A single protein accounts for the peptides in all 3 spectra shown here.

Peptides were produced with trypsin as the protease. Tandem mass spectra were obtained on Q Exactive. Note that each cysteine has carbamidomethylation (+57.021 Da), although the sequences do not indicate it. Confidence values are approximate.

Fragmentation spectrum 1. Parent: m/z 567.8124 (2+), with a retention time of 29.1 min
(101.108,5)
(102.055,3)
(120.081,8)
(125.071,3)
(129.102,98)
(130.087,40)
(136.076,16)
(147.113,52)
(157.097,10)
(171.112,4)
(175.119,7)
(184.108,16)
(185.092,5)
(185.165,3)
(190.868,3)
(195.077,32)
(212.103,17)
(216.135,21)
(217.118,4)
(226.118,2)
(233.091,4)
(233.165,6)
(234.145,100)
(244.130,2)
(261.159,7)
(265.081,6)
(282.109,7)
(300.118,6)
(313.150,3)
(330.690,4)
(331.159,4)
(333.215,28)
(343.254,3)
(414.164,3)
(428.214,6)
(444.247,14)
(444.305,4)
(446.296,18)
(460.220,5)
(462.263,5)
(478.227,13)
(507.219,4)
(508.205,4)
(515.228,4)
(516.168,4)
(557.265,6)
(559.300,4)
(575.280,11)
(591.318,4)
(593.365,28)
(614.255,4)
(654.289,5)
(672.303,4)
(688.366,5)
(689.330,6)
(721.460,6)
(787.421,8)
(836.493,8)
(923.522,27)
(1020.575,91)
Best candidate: NPSDKFIVSK
Confidence: 0.99
Interpreted peaks:
(101.108,5) immonium K
(102.055,3) ?
(120.081,8) immonium F
(125.071,3) ?
(129.102,98) y1-H2O
(130.087,40) y1-NH3
(136.076,16) ?
(147.113,52) y1
(157.097,10) internal PS-CO
(171.112,4) ?
(175.119,7) ?
(184.108,16) a2
(185.092,5) internal PS
(185.165,3) ?
(190.868,3) ?
(195.077,32) b2-NH3
(212.103,17) b2
(216.135,21) y2-H2O
(217.118,4) y2-NH3
(226.118,2) ?
(233.091,4) ?
(233.165,6) internal FI-CO
(234.145,100) y2
(244.130,2) internal DK
(261.159,7) internal FI
(265.081,6) ?
(282.109,7) b3-NH3
(300.118,6) internal PSD
(313.150,3) internal SDK-H2O
(330.690,4) ?
(331.159,4) internal SDK
(333.215,28) y3
(343.254,3) ?
(414.164,3) b4
(428.214,6) internal PSDK
(444.247,14) ?
(444.305,4) ?
(446.296,18) y4
(460.220,5) ?
(462.263,5) y8²⁺
(478.227,13) internal SDKF
(507.219,4) ?
(508.205,4) ?
(515.228,4) ?
(516.168,4) ?
(557.265,6) ?
(559.300,4) prec-NH3²⁺
(575.280,11) internal PSDKF
(591.318,4) ?
(593.365,28) y5
(614.255,4) ?
(654.289,5) ?
(672.303,4) b6-NH3
(688.366,5) internal PSDKFI
(689.330,6) b6
(721.460,6) y6
(787.421,8) ?
(836.493,8) y7
(923.522,27) y8
(1020.575,91) y9

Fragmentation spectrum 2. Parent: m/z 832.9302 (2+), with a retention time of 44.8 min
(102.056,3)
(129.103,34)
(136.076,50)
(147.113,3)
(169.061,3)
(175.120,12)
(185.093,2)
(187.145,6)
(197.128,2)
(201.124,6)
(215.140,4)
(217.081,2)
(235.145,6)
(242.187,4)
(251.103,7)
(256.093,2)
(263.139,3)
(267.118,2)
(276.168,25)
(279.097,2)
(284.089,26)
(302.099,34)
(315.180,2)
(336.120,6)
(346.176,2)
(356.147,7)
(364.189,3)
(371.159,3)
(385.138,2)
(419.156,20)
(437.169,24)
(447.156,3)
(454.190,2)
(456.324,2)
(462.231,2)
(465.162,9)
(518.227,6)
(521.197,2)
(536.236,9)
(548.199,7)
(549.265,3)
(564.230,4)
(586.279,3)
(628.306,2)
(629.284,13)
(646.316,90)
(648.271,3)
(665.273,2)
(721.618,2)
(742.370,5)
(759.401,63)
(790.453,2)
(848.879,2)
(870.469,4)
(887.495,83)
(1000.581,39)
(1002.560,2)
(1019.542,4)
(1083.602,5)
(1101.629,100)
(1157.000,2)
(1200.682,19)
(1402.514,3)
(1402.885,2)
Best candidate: EGDYVTIKLPSGETR
Confidence: 0.99
Interpreted peaks:
(102.056,3) a1
(129.103,34) ?
(136.076,50) immonium Y
(147.113,3) ?
(169.061,3) b2-H2O
(175.120,12) y1
(185.093,2) internal PS
(187.145,6) internal TI-CO
(197.128,2) internal TI-H2O
(201.124,6) internal VT
(215.140,4) internal TI
(217.081,2) ?
(235.145,6) internal YV-CO
(242.187,4) internal IK
(251.103,7) internal DY-CO
(256.093,2) ?
(263.139,3) internal YV
(267.118,2) ?
(276.168,25) y2
(279.097,2) internal DY
(284.089,26) b3-H2O
(302.099,34) b3
(315.180,2) ?
(336.120,6) internal GDY
(346.176,2) internal YVT-H2O
(356.147,7) ?
(364.189,3) internal YVT
(371.159,3) internal PSGE
(385.138,2) ?
(419.156,20) ?
(437.169,24) a4
(447.156,3) b4-H2O
(454.190,2) ?
(456.324,2) ?
(462.231,2) y4
(465.162,9) b4
(518.227,6) ?
(521.197,2) ?
(536.236,9) a5
(548.199,7) ?
(549.265,3) y5
(564.230,4) b5
(586.279,3) ?
(628.306,2) y6-H2O
(629.284,13) y6-NH3
(646.316,90) y6
(648.271,3) ?
(665.273,2) b6
(721.618,2) ?
(742.370,5) y7-NH3
(759.401,63) y7
(790.453,2) ?
(848.879,2) ?
(870.469,4) y8-NH3
(887.495,83) y8
(1000.581,39) y9
(1002.560,2) ?
(1019.542,4) b9
(1083.602,5) ?
(1101.629,100) y10
(1157.000,2) ?
(1200.682,19) ?
(1402.514,3) ?
(1402.885,2) ?

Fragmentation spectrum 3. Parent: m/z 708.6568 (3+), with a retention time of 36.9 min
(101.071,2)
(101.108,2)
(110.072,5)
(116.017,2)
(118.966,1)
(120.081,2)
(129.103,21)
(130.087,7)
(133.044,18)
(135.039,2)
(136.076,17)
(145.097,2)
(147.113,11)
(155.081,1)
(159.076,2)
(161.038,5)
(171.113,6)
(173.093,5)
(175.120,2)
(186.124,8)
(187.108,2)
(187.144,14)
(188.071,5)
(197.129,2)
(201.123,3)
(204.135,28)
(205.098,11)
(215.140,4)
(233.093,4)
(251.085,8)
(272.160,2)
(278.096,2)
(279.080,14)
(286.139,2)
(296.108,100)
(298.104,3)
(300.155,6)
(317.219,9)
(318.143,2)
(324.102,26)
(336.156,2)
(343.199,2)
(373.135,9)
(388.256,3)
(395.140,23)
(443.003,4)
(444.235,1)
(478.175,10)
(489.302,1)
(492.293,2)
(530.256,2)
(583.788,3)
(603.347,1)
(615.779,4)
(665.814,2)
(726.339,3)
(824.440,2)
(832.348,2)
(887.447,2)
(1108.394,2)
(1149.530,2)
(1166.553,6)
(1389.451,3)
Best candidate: CYATIGEVGNGDHM[Oxidation]NTALGK
Confidence: 0.99
Interpreted peaks:
(101.071,2) ?
(101.108,2) immonium K
(110.072,5) immonium H
(116.017,2) ?
(118.966,1) ?
(120.081,2) ?
(129.103,21) y1-H2O
(130.087,7) y1-NH3
(133.044,18) a1
(135.039,2) ?
(136.076,17) immonium Y
(145.097,2) internal AT-CO
(147.113,11) y1
(155.081,1) internal AT-H2O
(159.076,2) ?
(161.038,5) ?
(171.113,6) internal IG
(173.093,5) internal AT
(175.120,2) ?
(186.124,8) y2-H2O
(187.108,2) y2-NH3
(187.144,14) internal TI-CO
(188.071,5) ?
(197.129,2) internal TI-H2O
(201.123,3) ?
(204.135,28) y2
(205.098,11) ?
(215.140,4) internal TI
(233.093,4) ?
(251.085,8) ?
(272.160,2) internal TIG
(278.096,2) ?
(279.080,14) ?
(286.139,2) internal GEV
(296.108,100) a2
(298.104,3) ?
(300.155,6) internal IGE
(317.219,9) y3
(318.143,2) internal YAT-H2O
(324.102,26) b2
(336.156,2) internal YAT
(343.199,2) internal ATIG
(373.135,9) ?
(388.256,3) y4
(395.140,23) b3
(443.003,4) ?
(444.235,1) ?
(478.175,10) b4-H2O
(489.302,1) y5
(492.293,2) ?
(530.256,2) ?
(583.788,3) ?
(603.347,1) y6
(615.779,4) y12²⁺
(665.814,2) ?
(726.339,3) ?
(824.440,2) ?
(832.348,2) ?
(887.447,2) y8
(1108.394,2) ?
(1149.530,2) ?
(1166.553,6) y12-CH4SO
(1389.451,3) ?

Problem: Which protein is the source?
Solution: Large ribosomal subunit protein uL2 (rplB, A0A0B7GXP4, Treponema phagedenis).

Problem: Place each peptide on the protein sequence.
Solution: EGDYVTIKLPSGETR (168-182), CYATIGEVGNGDHMNTALGK (188-207), NPSDKFIVSK (262-271).

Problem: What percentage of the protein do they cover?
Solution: 16% of the sequence (45 out of 273 residues).